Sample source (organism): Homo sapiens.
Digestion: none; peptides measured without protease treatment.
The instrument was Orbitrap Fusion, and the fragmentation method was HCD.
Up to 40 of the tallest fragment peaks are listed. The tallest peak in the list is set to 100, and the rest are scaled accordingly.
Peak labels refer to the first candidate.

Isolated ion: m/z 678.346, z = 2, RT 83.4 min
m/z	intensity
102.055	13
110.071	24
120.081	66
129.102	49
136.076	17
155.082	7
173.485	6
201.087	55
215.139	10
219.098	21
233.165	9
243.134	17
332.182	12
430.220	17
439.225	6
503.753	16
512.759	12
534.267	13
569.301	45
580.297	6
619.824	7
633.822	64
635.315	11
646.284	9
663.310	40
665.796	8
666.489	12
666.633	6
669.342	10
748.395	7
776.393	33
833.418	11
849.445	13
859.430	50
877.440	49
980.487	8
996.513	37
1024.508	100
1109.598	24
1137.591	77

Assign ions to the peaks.
  102.055 immonium E
  120.081 immonium F
  201.087 y2-H2O
  215.139 int IT
  219.098 y2
  243.134 int EI
  332.182 y3
  430.220 b7-H2O(2+)
  439.225 b7(2+)
  503.753 b8-H2O(2+)
  512.759 b8(2+)
  534.267 b4
  569.301 b9(2+)
  580.297 y5
  633.822 b10(2+)
  635.315 a5
  646.284 b5-NH3
  663.310 b5
  669.342 prec-H2O(2+)
  748.395 a6
  776.393 b6
  849.445 a7
  859.430 b7-H2O
  877.440 b7
  996.513 a8
  1024.508 b8
  1109.598 a9
  1137.591 b9

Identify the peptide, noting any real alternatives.
RTFEEITFLEA
Certainty: very high, 99%

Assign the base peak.
The peak at m/z 1024.508 is assigned to b8, which represents the first 8 residues (RTFEEITF), charge 1+.

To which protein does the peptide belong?
Receptor-interacting serine/threonine-protein kinase 2 (RIPK2, O43353), residues 295 to 305.

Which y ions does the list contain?
y2, y3 and y5.

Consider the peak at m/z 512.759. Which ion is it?
The annotation at m/z 512.759 is b8(2+), which stands for the first 8 residues (RTFEEITF), charge 2+.